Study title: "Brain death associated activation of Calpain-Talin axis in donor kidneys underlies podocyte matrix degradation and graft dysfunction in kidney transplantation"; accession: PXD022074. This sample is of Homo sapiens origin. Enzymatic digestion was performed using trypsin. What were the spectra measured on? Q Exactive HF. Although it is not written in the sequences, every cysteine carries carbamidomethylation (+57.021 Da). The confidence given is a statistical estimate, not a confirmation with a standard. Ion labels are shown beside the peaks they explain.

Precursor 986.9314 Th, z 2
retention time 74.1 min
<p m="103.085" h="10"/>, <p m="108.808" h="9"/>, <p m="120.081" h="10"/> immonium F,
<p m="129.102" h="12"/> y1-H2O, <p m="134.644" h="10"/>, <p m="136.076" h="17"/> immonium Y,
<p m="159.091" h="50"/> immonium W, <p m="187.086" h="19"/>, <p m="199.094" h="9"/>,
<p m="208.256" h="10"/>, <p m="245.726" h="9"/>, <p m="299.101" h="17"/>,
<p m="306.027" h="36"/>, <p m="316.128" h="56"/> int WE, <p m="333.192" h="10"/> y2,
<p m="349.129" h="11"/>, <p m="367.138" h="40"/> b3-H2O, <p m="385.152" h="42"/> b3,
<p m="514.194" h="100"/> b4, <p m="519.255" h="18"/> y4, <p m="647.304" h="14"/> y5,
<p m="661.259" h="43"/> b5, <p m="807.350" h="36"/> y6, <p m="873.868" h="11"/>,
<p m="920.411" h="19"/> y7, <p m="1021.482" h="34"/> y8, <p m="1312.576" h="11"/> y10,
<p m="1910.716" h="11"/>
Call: [Gln->pyro-Glu]-QSWEFYQTLCQGEWK (99%)
PTMs: cyclisation to pyroglutamate on the N-terminus
Calculated mass: 1971.8461 Da
Cleavages seen: 9 of 14
Protein's organism: Homo sapiens
Observed mass: 1971.848 Da